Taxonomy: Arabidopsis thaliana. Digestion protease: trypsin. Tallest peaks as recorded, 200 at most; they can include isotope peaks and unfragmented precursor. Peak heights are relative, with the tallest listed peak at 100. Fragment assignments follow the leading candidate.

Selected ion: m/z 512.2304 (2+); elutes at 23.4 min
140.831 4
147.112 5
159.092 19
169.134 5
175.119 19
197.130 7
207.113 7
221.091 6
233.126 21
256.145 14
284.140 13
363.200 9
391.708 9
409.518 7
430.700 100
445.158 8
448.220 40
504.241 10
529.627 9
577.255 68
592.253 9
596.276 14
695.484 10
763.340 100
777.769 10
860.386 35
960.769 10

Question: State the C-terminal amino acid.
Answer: R, that is, arginine.

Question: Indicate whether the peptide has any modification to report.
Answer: No, there is none to report.

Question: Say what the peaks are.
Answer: 175.119 = y(1), 448.220 = y(4), 577.255 = y(5), 763.340 = y(6), 860.386 = y(7), 430.700 = y(7)(2+), 233.126 = a(2), 256.145 = internal PW-CO, 284.140 = internal PW, 159.092 = immonium W

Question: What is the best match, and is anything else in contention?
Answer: YPWEGSER (prob. 0.99)

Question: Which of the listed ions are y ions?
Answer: y1, y4, y5, y6 and y7.